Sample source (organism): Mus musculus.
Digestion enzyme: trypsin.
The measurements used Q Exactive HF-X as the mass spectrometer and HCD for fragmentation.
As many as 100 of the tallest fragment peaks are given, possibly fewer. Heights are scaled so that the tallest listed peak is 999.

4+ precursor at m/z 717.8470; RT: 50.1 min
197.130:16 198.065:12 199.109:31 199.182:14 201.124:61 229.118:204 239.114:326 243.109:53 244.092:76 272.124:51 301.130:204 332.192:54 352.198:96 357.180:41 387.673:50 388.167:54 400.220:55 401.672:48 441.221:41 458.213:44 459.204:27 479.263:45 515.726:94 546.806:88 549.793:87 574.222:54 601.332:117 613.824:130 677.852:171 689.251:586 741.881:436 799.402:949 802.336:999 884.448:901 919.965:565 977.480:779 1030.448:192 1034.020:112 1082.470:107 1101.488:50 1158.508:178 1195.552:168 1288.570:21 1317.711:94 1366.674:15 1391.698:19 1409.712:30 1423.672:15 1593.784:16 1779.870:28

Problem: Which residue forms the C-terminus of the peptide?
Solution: It is arginine (R).

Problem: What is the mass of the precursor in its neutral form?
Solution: Neutral mass = 4 × (m/z − 1.00728) = 2867.359 Da.

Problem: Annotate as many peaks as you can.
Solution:
internal DI-CO: 201.124
internal DI: 229.118
internal DQ: 244.092
b2: 301.130
b7++: 401.672
y3: 441.221
b8++: 458.213
b4: 459.204
b9++: 515.726
y8++: 549.793
b5: 574.222
y9++: 613.824
y10++: 677.852
b6: 689.251
y11++: 741.881
y12++: 799.402
b7: 802.336
y14++: 884.448
y15++: 919.965
y16++: 977.480
b9: 1030.448
y17++: 1034.020
b10: 1101.488
b11: 1158.508

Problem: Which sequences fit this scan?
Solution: YHSADDILDAGLDQQQRPQYIHER
How sure: 0.99

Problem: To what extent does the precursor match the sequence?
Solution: The theoretical value, m/z 717.8469, yields a relative error of +0.1 ppm.

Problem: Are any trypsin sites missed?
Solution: Count: 0.